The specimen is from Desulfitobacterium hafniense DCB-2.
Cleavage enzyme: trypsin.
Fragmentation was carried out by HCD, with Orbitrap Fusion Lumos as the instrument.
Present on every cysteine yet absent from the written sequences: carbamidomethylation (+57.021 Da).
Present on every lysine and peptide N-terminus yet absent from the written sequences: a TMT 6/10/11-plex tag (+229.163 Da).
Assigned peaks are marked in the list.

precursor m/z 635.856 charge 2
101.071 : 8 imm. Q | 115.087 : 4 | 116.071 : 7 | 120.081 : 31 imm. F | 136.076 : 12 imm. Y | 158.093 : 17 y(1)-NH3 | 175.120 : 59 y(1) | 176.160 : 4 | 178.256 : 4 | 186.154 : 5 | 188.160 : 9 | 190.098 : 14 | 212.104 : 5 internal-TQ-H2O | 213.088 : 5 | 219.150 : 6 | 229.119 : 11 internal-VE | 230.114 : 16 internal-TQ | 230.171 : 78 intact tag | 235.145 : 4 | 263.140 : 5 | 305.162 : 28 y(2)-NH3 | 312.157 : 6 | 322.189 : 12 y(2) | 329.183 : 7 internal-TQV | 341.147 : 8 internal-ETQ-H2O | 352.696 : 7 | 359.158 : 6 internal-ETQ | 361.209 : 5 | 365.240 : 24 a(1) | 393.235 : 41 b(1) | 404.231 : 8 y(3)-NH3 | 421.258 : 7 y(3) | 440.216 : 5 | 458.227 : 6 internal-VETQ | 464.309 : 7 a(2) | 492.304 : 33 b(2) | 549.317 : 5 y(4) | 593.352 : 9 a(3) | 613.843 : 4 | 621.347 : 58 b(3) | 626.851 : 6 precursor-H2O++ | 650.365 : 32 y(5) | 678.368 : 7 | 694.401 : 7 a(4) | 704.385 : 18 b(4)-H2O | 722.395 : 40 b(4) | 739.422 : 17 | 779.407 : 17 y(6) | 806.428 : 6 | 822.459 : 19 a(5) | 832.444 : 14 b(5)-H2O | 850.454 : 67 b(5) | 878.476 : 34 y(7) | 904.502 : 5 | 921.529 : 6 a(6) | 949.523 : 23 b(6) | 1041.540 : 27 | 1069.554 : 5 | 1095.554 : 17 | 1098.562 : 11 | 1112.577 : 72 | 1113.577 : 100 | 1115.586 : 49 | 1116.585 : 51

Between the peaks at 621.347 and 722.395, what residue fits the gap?
Peak-to-peak difference 101.048; matches threonine (T), residue mass 101.048.

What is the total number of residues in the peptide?
The peptide is 8 residues long.

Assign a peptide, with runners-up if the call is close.
- YVETQVFR (0.99)

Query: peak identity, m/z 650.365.
You are looking at y(5) at m/z 650.365, which corresponds to the last 5 residues (TQVFR), charge 1+.